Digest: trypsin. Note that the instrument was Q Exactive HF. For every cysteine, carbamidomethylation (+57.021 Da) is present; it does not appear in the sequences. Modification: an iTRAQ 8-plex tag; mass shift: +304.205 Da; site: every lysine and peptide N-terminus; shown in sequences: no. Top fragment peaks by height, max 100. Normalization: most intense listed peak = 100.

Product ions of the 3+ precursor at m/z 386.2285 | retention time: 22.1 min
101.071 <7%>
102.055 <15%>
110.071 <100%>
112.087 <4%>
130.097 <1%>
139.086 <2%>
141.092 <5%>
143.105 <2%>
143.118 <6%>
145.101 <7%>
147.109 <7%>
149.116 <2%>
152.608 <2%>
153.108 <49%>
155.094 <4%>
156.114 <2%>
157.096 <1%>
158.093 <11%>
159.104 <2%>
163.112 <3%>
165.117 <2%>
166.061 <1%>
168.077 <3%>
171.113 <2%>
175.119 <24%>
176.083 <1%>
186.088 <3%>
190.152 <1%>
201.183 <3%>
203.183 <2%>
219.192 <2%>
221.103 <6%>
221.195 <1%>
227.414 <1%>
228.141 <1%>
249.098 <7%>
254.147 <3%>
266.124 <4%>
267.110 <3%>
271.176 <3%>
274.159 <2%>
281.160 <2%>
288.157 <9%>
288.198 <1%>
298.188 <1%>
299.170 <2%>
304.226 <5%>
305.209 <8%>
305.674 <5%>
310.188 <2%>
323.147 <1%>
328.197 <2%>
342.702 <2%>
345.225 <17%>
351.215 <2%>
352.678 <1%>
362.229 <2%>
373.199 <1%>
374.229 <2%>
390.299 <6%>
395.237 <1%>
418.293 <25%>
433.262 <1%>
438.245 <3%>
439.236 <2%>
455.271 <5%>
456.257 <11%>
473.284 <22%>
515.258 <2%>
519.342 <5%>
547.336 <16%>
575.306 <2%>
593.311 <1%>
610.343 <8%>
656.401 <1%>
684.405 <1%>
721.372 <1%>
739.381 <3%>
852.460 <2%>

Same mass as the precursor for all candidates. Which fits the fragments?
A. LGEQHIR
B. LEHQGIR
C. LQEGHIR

Choice B, LEHQGIR.

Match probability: 99%
Assignments: 101.071 -> imm(Q), 102.055 -> imm(E), 110.071 -> imm(H), 112.087 -> imm(R-NH3), 143.118 -> int. GI-CO, 158.093 -> y1-NH3, 171.113 -> int. GI, 175.119 -> y1, 186.088 -> int. QG, 249.098 -> int. EH-H2O, 266.124 -> int. HQ, 267.110 -> int. EH, 271.176 -> y2-NH3, 288.198 -> y2, 299.170 -> int. QGI, 305.674 -> y5++, 323.147 -> int. HQG, 328.197 -> y3-NH3, 342.702 -> b3++, 345.225 -> y3, 390.299 -> a1, 418.293 -> b1, 455.271 -> y4-H2O, 456.257 -> y4-NH3, 473.284 -> y4, 519.342 -> a2, 547.336 -> b2, 593.311 -> y5-NH3, 610.343 -> y5, 656.401 -> a3, 684.405 -> b3, 721.372 -> y6-H2O, 739.381 -> y6, 852.460 -> b5-NH3